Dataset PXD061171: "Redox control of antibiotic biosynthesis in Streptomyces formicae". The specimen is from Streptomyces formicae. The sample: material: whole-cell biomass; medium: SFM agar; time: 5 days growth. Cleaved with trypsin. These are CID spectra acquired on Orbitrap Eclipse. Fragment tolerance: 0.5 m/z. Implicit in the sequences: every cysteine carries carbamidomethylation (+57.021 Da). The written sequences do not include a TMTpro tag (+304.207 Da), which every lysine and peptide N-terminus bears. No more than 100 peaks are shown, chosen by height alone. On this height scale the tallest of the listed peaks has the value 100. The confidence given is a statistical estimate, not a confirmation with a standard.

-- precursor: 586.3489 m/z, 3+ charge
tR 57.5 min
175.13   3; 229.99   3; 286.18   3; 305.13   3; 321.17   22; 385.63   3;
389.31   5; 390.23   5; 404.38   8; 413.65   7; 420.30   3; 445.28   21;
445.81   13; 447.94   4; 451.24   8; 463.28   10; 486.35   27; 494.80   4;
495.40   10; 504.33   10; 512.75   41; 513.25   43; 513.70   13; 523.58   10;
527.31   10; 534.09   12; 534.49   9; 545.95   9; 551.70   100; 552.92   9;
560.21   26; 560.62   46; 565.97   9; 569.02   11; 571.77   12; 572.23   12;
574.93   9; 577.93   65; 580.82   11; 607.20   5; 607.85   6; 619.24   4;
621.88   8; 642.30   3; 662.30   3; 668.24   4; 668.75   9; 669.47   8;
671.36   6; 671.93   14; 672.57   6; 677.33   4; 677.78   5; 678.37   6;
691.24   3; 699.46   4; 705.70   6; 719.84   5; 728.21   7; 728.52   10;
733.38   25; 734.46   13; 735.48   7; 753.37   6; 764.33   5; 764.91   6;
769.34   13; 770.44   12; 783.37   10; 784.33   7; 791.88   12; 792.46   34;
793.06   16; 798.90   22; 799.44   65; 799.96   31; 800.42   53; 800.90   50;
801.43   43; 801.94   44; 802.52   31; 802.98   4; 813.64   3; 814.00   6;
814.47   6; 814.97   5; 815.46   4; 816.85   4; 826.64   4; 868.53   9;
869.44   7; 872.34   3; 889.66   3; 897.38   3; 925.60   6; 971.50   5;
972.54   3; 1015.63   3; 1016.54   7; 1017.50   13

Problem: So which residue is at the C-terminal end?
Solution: R (arginine).

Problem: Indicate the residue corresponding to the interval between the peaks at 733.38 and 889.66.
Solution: With a residue mass of 156.10, arginine (R) matches the gap of 156.28.

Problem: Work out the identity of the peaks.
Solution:
m/z 175.13: y1
m/z 769.34: y6
m/z 868.53: y7
m/z 513.25: y8 2+
m/z 404.38: b1
m/z 733.38: b4
m/z 889.66: b5
m/z 445.28: b5 2+
m/z 494.80: b6 2+
m/z 671.36: b9 2+
m/z 792.46: b11 2+
m/z 527.31: y4-NH3
m/z 534.49: b7-H2O 2+
m/z 734.46: b4 isotope

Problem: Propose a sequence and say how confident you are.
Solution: VTLDRVPQQIQR
Confidence: almost certain, 99%

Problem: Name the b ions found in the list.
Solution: b1, b4, b5, b6, b9 and b11.

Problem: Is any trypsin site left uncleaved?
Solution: The missed-cleavage count is 1, with no cut after R5.

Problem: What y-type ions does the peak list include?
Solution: y1, y6, y7 and y8.